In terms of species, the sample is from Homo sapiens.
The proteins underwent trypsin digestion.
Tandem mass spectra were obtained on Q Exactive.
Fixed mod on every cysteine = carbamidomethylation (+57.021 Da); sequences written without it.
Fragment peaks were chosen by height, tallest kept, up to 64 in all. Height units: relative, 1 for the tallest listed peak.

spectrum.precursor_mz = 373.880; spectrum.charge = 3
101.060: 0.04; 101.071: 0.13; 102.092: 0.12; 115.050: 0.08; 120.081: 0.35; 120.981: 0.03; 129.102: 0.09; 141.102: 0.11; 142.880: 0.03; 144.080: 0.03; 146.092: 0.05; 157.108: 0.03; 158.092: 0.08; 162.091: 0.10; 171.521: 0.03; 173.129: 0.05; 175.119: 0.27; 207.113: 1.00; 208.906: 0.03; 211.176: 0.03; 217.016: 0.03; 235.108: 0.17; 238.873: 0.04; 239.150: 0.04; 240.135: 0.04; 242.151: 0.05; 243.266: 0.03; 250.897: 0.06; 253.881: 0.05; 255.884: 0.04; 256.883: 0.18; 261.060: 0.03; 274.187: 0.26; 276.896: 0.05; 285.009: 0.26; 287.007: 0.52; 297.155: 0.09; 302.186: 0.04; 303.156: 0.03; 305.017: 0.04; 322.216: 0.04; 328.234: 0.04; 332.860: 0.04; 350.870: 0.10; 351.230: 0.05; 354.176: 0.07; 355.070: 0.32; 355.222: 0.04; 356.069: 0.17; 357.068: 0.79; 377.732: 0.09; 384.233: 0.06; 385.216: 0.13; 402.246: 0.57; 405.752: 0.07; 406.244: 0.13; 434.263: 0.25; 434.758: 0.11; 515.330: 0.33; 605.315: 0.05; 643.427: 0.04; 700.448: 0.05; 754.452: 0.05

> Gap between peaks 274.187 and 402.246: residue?
Delta = 128.059; match: glutamine (Q) (residue mass 128.059).

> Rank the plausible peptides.
SFQK[+114.0429]IQVR - very high

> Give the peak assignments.
101.071 imm(Q)
120.081 imm(F)
157.108 y1-H2O+
158.092 y1-NH3+
175.119 y1+
207.113 a2+
235.108 b2+
242.151 IQ internal
274.187 y2+
303.156 b4++
384.233 y3-H2O+
385.216 y3-NH3+
402.246 y3+
434.758 y6-NH3++
515.330 y4+

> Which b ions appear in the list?
b2 and b4.

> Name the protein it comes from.
Small ribosomal subunit protein eS7 (RPS7, P62081), residues 71 to 78.

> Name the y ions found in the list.
y1, y2, y3 and y4.

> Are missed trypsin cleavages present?
Missed cleavages: none.